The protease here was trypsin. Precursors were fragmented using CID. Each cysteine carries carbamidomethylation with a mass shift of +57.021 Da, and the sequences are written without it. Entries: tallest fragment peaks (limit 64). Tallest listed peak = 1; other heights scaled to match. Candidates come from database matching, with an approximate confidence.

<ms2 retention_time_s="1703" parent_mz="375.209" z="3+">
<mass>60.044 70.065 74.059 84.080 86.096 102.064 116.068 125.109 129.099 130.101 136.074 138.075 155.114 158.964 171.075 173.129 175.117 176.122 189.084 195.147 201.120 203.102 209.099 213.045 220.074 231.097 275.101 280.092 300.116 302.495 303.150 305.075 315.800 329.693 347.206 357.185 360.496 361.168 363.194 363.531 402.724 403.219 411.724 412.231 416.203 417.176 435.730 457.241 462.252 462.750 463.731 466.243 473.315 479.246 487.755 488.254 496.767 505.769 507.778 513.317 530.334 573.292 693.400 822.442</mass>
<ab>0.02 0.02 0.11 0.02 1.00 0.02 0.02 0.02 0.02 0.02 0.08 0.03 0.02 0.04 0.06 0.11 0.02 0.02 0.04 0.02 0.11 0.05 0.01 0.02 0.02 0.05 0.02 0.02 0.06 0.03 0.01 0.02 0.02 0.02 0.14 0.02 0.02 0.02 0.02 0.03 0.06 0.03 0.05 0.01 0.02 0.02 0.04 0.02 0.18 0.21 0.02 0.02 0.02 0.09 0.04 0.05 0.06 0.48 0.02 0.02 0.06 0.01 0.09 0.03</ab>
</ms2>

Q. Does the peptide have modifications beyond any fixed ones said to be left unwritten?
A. Negative.

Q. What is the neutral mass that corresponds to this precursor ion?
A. Computed: 1122.605 Da. Method: (m/z − 1.00728) × 3.

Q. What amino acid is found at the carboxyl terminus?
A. That is arginine (R).

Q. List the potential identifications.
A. LSTEYGGLKR
Confidence: 99%

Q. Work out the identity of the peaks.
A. imm. S = 60.04, imm. T = 74.06, imm. K-NH3 = 84.08, imm. L/I = 86.10, imm. Y = 136.07, internal-ST-H2O = 171.08, a2+ = 173.13, y1+ = 175.12, internal-ST = 189.08, b2+ = 201.12, internal-TE-CO = 203.10, internal-TE = 231.10, y6++ = 347.21, y7-H2O++ = 402.72, y7-NH3++ = 403.22, y7++ = 411.72, y8++ = 462.25, b9-H2O++ = 466.24, y4+ = 473.32, y9-H2O++ = 496.77, y9++ = 505.77, y5-NH3+ = 513.32, y5+ = 530.33, y6+ = 693.40, y7+ = 822.44